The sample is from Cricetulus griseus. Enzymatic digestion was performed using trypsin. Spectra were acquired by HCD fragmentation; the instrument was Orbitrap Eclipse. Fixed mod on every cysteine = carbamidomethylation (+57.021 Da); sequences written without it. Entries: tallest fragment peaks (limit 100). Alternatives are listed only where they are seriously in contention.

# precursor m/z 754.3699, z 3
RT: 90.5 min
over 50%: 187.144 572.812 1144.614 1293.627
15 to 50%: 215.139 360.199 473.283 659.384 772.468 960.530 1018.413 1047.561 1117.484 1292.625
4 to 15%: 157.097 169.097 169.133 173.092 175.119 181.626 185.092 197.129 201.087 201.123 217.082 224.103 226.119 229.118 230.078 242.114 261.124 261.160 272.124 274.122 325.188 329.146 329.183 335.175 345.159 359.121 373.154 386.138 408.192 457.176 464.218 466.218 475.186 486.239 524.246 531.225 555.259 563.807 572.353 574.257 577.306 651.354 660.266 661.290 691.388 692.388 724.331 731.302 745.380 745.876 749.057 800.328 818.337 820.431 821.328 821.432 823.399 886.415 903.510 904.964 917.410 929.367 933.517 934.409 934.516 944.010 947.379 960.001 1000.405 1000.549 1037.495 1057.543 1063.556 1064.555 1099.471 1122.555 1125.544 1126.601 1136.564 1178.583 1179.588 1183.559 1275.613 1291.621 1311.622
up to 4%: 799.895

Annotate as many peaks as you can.
157.097 int PS-CO, 169.133 int VP-CO, 173.092 a2, 175.119 y1, 185.092 int PS, 197.129 int VP, 201.087 b2, 201.123 int LS, 217.082 int SE, 224.103 int PSG-H2O, 242.114 int PSG, 272.124 b3, 329.146 int QEA, 360.199 y3, 373.154 int PSGM, 473.283 y4, 486.239 int PSGML, 531.225 b5, 563.807 y11-H2O 2+, 572.353 y5, 572.812 y11 2+, 659.384 y6, 660.266 b6, 731.302 b7, 772.468 y7, 800.328 b8-H2O, 818.337 b8, 903.510 y8, 929.367 b9-H2O, 947.379 b9, 960.530 y9, 1000.405 b10-H2O, 1018.413 b10, 1047.561 y10, 1099.471 b11-H2O, 1117.484 b11, 1126.601 y11-H2O, 1144.614 y11

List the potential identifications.
AEAMQEASEAVPSGMLSVLGQR
Probability: 99%
Probable second peptide in the scan: TLNDELEIIEGMK (2+, m/z 752.88): 215.139 b2, 329.183 b3, 335.175 y3, 464.218 y4, 577.306 y5